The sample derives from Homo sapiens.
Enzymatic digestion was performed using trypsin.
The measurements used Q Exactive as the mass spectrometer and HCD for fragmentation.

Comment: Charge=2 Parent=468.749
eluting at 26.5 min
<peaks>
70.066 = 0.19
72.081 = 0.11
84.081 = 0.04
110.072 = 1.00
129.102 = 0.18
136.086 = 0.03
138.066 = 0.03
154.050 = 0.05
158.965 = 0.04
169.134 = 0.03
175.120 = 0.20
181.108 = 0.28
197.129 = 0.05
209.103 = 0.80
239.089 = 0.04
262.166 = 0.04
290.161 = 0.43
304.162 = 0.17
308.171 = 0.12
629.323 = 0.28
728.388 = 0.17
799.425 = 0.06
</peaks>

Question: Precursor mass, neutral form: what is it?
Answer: Subtract 1.00728 from the m/z and multiply the result by 2: 935.483 Da.

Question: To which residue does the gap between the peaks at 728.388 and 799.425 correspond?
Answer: gap=71.037; residue=alanine (A); residue mass=71.037

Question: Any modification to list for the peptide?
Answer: No.

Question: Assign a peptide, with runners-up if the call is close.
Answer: HAVPVEER (prob. 99%)

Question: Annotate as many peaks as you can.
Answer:
| m/z | ion |
|---|---|
| 175.12 | y1 |
| 304.16 | y2 |
| 629.32 | y5 |
| 728.39 | y6 |
| 799.43 | y7 |
| 209.10 | b2 |
| 308.17 | b3 |
| 290.16 | b3-H2O |
| 181.11 | a2 |
| 169.13 | int(VP-CO) |
| 197.13 | int(VP) |
| 70.07 | immonium P |
| 72.08 | immonium V |
| 110.07 | immonium H |

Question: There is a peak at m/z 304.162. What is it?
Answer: The identity of the m/z 304.162 peak is y2: the last 2 residues (ER), charge 1+.

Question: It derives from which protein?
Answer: Heterogeneous nuclear ribonucleoprotein U-like protein 2 (HNRNPUL2, Q1KMD3), residues 432 to 439.

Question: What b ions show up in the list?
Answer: b2 and b3.